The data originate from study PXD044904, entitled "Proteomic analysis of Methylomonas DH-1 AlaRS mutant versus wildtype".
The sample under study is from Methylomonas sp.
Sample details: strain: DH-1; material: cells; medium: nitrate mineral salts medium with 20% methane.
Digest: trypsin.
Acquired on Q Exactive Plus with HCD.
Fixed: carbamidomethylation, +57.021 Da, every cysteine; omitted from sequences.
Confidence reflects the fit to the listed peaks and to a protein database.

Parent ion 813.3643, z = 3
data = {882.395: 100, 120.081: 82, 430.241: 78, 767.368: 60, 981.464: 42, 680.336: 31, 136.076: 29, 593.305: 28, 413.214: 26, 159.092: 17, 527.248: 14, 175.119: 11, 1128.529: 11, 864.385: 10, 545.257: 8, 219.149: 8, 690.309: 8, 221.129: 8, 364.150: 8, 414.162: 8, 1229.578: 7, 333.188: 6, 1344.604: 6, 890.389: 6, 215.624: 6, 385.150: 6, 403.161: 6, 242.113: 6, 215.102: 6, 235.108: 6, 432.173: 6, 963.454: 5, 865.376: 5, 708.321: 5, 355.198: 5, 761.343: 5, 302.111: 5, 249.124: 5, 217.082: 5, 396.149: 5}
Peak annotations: 175.12 y(1) +R, 333.19 y(3) +GT, 430.24 y(4) +P, 215.62 y(4)^2, 593.31 y(5) +Y, 680.34 y(6) +S, 767.37 y(7) +S, 882.40 y(8) +D, 981.46 y(9) +V, 1128.53 y(10) +F, 1229.58 y(11) +T, 1344.60 y(12) +D, 432.17 b(5), 545.26 b(6) +L, 708.32 b(7) +Y, 413.21 y(4)-NH3, 864.39 y(8)-H2O, 865.38 y(8)-NH3, 963.45 y(9)-H2O, 414.16 b(5)-H2O, 527.25 b(6)-H2O, 690.31 b(7)-H2O, 761.34 b(8)-H2O, 890.39 b(9)-H2O, 215.10 VD internal, 217.08 DT internal, 221.13 TF-CO internal, 235.11 YA internal, 249.12 TF internal, 302.11 WD internal, 364.15 YAE internal, 385.15 WDT-H2O internal, 403.16 WDT internal, 120.08 Imm-F, 136.08 Imm-Y, 159.09 Imm-W
Proposed sequence: GDTGTLYAEWDTFVDSSYPGTR (99%)
Mods: none
Elemental formula: C108H152N26O39
Theoretical neutral mass: 2437.0710 Da